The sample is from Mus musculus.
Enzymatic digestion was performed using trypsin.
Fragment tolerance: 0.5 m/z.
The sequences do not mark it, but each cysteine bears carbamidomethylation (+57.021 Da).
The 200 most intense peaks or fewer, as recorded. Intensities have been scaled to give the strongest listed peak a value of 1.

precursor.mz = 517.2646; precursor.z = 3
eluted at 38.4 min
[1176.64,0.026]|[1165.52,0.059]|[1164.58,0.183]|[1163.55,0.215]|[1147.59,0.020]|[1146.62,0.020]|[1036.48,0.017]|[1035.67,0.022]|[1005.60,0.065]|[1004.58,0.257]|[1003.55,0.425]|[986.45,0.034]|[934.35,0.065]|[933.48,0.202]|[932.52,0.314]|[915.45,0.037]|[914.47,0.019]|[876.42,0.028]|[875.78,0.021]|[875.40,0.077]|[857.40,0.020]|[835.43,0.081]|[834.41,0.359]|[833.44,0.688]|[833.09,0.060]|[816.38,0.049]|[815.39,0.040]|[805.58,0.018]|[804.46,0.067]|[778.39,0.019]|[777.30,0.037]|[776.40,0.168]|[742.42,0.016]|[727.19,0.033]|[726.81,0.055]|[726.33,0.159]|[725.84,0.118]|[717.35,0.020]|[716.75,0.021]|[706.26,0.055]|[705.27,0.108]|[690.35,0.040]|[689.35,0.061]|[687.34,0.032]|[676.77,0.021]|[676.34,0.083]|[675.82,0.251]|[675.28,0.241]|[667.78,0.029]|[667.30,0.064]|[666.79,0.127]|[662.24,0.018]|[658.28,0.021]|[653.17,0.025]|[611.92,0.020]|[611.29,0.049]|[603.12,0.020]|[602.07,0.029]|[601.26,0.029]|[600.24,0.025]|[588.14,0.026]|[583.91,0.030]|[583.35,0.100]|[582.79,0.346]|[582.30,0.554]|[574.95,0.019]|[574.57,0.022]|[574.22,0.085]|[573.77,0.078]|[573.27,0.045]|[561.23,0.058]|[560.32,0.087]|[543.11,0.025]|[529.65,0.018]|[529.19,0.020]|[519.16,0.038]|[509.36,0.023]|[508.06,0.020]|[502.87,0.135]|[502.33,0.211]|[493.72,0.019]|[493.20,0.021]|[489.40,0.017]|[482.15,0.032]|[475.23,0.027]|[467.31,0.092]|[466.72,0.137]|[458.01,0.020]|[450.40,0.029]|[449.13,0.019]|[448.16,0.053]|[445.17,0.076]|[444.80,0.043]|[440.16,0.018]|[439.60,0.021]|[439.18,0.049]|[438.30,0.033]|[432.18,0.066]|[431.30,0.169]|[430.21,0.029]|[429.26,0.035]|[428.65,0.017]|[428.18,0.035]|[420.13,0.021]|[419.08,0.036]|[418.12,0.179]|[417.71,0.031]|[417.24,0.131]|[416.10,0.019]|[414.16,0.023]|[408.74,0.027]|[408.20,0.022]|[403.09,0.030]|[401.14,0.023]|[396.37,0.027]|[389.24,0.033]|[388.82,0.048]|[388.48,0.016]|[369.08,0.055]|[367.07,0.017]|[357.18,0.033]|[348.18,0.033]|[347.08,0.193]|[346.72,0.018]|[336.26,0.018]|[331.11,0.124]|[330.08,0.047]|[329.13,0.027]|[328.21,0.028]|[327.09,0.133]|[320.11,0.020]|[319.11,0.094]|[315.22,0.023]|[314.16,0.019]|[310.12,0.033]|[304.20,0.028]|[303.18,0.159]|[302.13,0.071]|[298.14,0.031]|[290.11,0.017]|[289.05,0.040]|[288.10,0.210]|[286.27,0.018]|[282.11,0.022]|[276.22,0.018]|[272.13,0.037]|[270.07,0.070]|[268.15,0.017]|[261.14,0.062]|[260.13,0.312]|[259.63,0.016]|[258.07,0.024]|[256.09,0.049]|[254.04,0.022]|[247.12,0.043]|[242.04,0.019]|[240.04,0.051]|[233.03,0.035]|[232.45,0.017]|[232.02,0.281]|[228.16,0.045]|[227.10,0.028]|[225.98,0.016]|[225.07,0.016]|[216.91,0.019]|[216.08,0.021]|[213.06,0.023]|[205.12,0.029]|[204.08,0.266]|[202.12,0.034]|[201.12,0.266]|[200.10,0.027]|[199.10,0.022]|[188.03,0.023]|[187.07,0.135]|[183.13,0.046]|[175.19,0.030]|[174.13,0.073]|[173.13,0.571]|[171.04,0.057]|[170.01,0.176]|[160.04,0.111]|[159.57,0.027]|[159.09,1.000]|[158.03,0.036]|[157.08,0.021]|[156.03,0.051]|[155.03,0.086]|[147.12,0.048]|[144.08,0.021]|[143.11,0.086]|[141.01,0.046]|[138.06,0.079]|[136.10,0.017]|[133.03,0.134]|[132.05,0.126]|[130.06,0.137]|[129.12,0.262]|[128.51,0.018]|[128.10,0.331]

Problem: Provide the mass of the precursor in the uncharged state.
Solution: The neutral mass is 1548.772 Da, from (m/z − 1.00728) × 3.

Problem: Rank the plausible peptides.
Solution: VTWCAVGSEEKRK
Conf.: 99%

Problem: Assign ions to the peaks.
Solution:
y1: 147.12
imm. W: 159.09
a2: 173.13
b2-18: 183.13
b2: 201.12
y2: 303.18
y7^2: 417.24
y3: 431.30
y3 M+1: 432.18
y8^2: 466.72
y9^2: 502.33
y4: 560.32
y10^2: 582.30
y11^2: 675.82
y5: 689.35
b6: 717.35
y12^2: 726.33
y6: 776.40
y6 M+1: 777.30
y7: 833.44
y7 M+1: 834.41
y8: 932.52
y8 M+1: 933.48
y9: 1003.55
y9 M+1: 1004.58
y10: 1163.55
y10 M+1: 1164.58

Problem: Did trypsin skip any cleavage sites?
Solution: 2; cleavage was missed after K11 and R12.

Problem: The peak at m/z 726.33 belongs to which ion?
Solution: The ion at m/z 726.33 is y12^2, corresponding to the last 12 residues (TWCAVGSEEKRK), charge 2+.